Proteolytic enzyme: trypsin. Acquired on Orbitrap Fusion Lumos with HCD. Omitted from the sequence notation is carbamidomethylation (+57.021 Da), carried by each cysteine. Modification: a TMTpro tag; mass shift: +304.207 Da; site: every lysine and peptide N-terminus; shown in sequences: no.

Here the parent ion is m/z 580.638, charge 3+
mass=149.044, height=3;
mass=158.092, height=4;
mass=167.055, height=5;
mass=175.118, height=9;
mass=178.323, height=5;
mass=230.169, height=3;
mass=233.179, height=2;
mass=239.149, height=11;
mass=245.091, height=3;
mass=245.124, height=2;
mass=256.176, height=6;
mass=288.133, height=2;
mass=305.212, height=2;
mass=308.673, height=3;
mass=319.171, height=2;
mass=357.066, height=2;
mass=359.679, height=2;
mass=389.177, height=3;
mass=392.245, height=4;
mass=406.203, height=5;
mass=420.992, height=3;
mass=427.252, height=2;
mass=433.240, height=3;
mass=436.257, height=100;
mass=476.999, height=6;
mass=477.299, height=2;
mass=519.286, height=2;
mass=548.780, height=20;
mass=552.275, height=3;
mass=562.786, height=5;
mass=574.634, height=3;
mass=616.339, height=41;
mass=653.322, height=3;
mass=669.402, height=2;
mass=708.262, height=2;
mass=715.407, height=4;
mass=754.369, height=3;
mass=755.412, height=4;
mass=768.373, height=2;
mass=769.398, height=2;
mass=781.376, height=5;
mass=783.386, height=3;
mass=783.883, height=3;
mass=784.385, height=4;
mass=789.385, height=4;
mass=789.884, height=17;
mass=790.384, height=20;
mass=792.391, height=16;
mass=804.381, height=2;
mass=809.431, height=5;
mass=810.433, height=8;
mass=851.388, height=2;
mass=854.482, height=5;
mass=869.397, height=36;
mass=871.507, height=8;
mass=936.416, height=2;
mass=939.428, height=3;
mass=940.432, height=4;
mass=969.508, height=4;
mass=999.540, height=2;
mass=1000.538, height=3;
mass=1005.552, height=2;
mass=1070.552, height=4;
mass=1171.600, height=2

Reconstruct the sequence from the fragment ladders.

The 3+ precursor ion, m/z 580.638, has neutral mass 1738.892 Da.

y ladder as read from the C-terminus, with water plus a proton (19.018) as the base:
y1 175.118: +156.100 = R
y3 319.171: +144.053 = a gap that fits G + S (order open)
y4 406.203: +87.032 = S
y5 519.286: +113.083 = L/I
y6 616.339: +97.053 = P
y8 871.507: +255.168 = a gap that fits R + V (order open)
How far from the last y ion to MH+? 868.39 = residues not identified by this step

b ions: N-terminus first, starting mass one proton (1.007):
b1 392.245: +391.238 = S with the terminal +304.21
b2 552.275: +160.030 = C(+57.02)
b3 653.322: +101.047 = T
b4 754.369: +101.047 = T
b5 869.397: +115.028 = D

Combined: SCTTD[gap 255.168]PLS[gap 144.053]R. These steps give only the mass of each gap. Mass does not tell L from I, so L stands for either.

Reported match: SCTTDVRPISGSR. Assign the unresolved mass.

The gap of 255.168 is VR, calculated 255.170.
The gap of 144.053 is GS, calculated 144.053.
The peptide's calculated mass is 1738.896 Da.

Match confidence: 99%
Peak labels: 158.092 is y1-17 | 175.118 is y1 | 245.124 is y2-17 | 256.176 is internal VR | 305.212 is tag ion | 308.673 is y6^2 | 319.171 is y3 | 389.177 is y4-17 | 392.245 is b1 | 406.203 is y4 | 427.252 is y8-18^2 | 436.257 is y8^2 | 519.286 is y5 | 552.275 is b2 | 562.786 is b7^2 | 574.634 is prec-18^3 | 616.339 is y6 | 653.322 is b3 | 754.369 is b4 | 755.412 is y7-17 | 851.388 is b5-18 | 854.482 is y8-17 | 869.397 is b5 | 871.507 is y8 | 969.508 is y9-17 | 1070.552 is y10-17 | 1171.600 is y11-17